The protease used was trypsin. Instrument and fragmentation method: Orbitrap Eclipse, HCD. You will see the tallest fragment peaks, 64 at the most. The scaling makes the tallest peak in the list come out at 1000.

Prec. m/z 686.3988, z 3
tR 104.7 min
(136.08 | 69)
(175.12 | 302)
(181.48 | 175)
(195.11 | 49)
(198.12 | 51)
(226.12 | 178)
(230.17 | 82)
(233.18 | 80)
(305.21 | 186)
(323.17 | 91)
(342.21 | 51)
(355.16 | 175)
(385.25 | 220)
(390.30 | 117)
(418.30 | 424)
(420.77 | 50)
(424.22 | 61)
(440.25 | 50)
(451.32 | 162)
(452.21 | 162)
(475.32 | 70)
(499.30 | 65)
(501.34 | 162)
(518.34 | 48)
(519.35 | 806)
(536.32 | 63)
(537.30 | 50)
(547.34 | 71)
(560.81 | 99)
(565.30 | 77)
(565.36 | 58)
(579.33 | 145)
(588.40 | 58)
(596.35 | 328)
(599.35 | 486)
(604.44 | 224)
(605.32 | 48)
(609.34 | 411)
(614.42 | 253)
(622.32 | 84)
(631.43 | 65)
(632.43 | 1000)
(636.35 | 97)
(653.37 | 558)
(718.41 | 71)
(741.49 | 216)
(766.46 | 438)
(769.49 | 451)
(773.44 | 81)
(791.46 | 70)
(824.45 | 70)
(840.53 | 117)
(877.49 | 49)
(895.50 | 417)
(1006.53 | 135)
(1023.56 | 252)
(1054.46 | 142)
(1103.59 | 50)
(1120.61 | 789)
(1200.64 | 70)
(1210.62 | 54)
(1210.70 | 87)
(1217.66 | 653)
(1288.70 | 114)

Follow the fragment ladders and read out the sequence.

The precursor at m/z 686.3988 with charge 3+ has a neutral mass of 2056.175 Da.

With water plus a proton (19.018) as the starting point, the y ladder from the C-terminus reads:
y1 175.12: +156.10 = R
y 499.30: +324.18 = an unread stretch
y 596.35: +97.05 = P
y 653.37: +57.02 = G
y 766.46: +113.09 = L/I
y 895.50: +129.04 = E
y 1023.56: +128.06 = Q
y 1120.61: +97.05 = P
y 1217.66: +97.05 = P
y 1288.70: +71.04 = A
Last y ion to whole peptide (MH+): 768.48 = an unread stretch

b ladder, read from the N-terminal end, beginning with a proton (1.007):
b1 418.30: +417.29 = L/I with the terminal +304.21
b2 519.35: +101.05 = T
b3 632.43: +113.08 = L/I
b4 769.49: +137.06 = H
b5 840.53: +71.04 = A

Together the steps give (tmtpro)-LTLHAPPQELGP(324.18 Da)R, with each open stretch written as its mass. Leu and Ile weigh the same, so both are written L.

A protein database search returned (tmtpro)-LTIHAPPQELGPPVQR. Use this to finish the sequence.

324.18: PVQ, 324.180 by calculation
Peptide mass: 2056.175 Da (calculated).

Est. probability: 99%
Matched peaks: [(175.12, "y1"), (195.11, "internal PP"), (198.12, "internal PQ-CO"), (226.12, "internal PQ"), (305.21, "tag ion"), (323.17, "internal PPQ"), (355.16, "internal PQE"), (385.25, "b4++"), (390.30, "a1"), (418.30, "b1"), (420.77, "b5++"), (452.21, "internal PPQE"), (499.30, "y4"), (501.34, "b2-H2O"), (519.35, "b2"), (560.81, "y10++"), (565.30, "internal PPQEL"), (579.33, "y5-NH3"), (596.35, "y5"), (604.44, "a3"), (609.34, "y11++"), (614.42, "b3-H2O"), (622.32, "internal PPQELG"), (632.43, "b3"), (636.35, "y6-NH3"), (653.37, "y6"), (741.49, "a4"), (766.46, "y7"), (769.49, "b4"), (840.53, "b5"), (877.49, "y8-H2O"), (895.50, "y8"), (1006.53, "y9-NH3"), (1023.56, "y9"), (1103.59, "y10-NH3"), (1120.61, "y10"), (1200.64, "y11-NH3"), (1217.66, "y11"), (1288.70, "y12")]